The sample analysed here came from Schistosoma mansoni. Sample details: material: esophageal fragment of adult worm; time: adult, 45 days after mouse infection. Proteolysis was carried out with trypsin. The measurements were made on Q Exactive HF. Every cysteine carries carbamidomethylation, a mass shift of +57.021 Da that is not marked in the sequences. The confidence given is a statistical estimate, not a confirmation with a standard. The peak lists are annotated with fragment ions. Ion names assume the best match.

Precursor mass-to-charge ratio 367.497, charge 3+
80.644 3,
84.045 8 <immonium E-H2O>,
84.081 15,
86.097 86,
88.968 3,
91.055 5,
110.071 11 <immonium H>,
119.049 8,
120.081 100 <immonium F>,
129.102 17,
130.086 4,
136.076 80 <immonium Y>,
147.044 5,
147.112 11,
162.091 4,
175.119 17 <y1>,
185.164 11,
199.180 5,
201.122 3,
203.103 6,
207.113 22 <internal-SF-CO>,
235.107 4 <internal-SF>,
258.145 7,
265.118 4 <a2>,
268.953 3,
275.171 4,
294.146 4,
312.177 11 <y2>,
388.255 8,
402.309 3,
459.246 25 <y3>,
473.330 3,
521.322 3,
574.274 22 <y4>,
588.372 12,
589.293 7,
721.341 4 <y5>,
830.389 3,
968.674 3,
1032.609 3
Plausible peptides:
1. YESFDFHR (confidence 99%)
Mods: none
Formula: C51H65N13O15
Cleavages seen: 5 of 7
Observed mass: 1099.469 Da
Stretches of unproven order: Y1-S3